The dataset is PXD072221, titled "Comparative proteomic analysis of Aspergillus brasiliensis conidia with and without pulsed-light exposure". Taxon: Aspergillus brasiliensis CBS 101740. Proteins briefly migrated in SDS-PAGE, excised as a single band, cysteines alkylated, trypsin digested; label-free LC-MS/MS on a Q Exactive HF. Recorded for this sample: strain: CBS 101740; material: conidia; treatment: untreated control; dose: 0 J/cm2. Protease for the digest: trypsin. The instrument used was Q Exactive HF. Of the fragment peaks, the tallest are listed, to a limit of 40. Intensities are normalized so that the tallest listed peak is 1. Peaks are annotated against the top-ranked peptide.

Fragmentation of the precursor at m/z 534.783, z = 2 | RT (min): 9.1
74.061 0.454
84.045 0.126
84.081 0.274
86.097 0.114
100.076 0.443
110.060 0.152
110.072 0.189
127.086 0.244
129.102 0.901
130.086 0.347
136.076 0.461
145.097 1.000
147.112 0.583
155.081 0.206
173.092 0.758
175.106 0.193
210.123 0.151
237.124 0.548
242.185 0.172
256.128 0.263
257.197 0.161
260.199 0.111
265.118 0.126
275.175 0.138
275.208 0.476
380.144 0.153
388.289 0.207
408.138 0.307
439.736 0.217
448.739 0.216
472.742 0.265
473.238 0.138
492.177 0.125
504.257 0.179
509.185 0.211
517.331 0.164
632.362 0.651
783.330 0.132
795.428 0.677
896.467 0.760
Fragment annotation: 74.061 = Imm-T | 84.045 = Imm-E-18 | 84.081 = Imm-K-17 | 86.097 = Imm-L/I | 129.102 = y1-18 | 130.086 = y1-17 | 136.076 = Imm-Y | 145.097 = a2 | 147.112 = y1 | 155.081 = b2-18 | 173.092 = b2 | 237.124 = internal TY-28 | 242.185 = internal IK | 256.128 = b3-18 | 257.197 = y2-18 | 265.118 = internal TY | 275.208 = y2 | 380.144 = internal TYD | 388.289 = y3 | 408.138 = internal YDE | 439.736 = y7-18(2+) | 448.739 = y7(2+) | 509.185 = internal TYDE | 517.331 = y4 | 632.362 = y5 | 795.428 = y6 | 896.467 = y7
ID: ATTYDEIKK
Confidence in the match: 99%
Modified residues: none; Formula: C47H77N11O17; Calculated mass: 1067.5499 Da; Backbone bonds with an ion: 7 of 8; Species: Aspergillus brasiliensis; Measured neutral mass: 1067.551 Da; Residues whose order the peaks leave open: A1-T2